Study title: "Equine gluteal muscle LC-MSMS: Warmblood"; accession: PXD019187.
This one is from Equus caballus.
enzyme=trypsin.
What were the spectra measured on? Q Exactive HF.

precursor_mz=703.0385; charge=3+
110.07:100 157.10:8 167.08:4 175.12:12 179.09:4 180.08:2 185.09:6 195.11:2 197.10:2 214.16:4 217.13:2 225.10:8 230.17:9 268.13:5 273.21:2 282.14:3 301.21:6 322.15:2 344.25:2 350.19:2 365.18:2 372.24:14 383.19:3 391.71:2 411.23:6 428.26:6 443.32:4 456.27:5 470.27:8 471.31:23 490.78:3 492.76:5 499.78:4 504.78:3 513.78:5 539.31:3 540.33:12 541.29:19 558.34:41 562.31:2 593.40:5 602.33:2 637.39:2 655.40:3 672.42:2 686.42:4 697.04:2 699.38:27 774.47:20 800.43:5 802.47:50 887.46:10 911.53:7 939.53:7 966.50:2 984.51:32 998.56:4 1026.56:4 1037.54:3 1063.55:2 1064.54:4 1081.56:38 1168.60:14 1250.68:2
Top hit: (+229.16)-AAVSPFHSPPSTPSSPGVR - 99%
Molecular formula: C91[13C]4H148N25[15N]O28
Calculated monoisotopic mass: 2106.1061 Da
Mass error: -5.9 ppm
Share of listed intensity explained: 92%
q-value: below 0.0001
Protein: RCSD domain containing 1 (RCSD1, A0A9L0S1M4)
Protein positions: 164-182
Neutral mass: 2106.094 Da
Order not fixed by the main ion series: P16-V18
Matched peaks: immonium H = 110.07 | GV internal = 157.10 | SP-H2O internal = 167.08 | y1 = 175.12 | SP internal = 185.09 | PP internal = 195.11 | HS-CO internal = 197.10 | HS internal = 225.10 | tag ion = 230.17 | a1 = 273.21 | SPP internal = 282.14 | b1 = 301.21 | HSP internal = 322.15 | a2 = 344.25 | y7 2+ = 350.19 | b2 = 372.24 | PPST internal = 383.19 | y8-H2O 2+ = 391.71 | y4-NH3 = 411.23 | y4 = 428.26 | a3 = 443.32 | b7 2+ = 470.27 | b3 = 471.31 | y10 2+ = 492.76 | b8-H2O 2+ = 504.78 | b8 2+ = 513.78 | b4-H2O = 540.33 | y11 2+ = 541.29 | b4 = 558.34 | b9 2+ = 562.31 | y6 = 602.33 | b5-H2O = 637.39 | b5 = 655.40 | precursor-H2O 3+ = 697.04 | y7 = 699.38 | a6 = 774.47 | y8 = 800.43 | b6 = 802.47 | y9 = 887.46 | a7 = 911.53 | b7 = 939.53 | y10-H2O = 966.50 | y10 = 984.51 | a8 = 998.56 | b8 = 1026.56 | y11-H2O = 1063.55 | y11-NH3 = 1064.54 | y11 = 1081.56 | y12 = 1168.60